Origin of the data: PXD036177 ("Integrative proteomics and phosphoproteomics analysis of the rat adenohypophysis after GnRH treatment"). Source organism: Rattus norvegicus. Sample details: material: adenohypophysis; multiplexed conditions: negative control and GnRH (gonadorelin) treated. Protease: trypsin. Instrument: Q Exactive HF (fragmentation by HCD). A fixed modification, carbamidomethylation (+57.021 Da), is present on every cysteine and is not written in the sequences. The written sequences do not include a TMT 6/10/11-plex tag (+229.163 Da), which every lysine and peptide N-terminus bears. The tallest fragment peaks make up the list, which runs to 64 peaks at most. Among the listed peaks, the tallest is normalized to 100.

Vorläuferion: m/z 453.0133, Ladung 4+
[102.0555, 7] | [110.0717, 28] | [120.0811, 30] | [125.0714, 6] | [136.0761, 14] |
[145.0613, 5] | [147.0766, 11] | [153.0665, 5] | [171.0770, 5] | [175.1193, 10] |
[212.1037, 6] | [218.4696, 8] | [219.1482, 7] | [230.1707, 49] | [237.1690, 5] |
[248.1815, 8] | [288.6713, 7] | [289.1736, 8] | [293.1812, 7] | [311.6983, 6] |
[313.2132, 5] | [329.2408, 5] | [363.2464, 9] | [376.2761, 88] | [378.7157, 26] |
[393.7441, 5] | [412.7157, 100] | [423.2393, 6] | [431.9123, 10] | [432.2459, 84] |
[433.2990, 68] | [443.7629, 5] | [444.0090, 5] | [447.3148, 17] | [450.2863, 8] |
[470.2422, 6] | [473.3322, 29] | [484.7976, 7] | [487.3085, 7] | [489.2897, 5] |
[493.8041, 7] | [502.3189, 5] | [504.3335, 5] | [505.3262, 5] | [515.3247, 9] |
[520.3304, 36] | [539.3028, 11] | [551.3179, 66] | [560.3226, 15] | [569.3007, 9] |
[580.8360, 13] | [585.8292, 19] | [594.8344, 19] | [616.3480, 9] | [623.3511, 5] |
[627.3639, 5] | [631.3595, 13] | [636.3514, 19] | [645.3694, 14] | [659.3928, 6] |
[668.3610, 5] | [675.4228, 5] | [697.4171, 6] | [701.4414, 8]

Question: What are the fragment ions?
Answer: y1 at 376.28, y2 at 433.30, y3 at 520.33, b1 at 329.24, b5++ at 393.74, b6++ at 450.29, b7++ at 493.80, b8++ at 551.32, b9++ at 594.83, y3-H2O at 502.32, b7-H2O++ at 484.80, b9-H2O++ at 585.83, b10-H2O++ at 636.35, F immonium at 120.08, intact tag at 230.17

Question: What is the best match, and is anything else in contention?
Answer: VFRPGLSDSTSGK 99%

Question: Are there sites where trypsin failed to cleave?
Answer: Count: 0.

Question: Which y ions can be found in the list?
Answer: y1, y2 and y3.

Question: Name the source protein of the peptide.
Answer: Heat shock 70 kDa protein 13 (Hspa13, O35162), residues 344 to 356.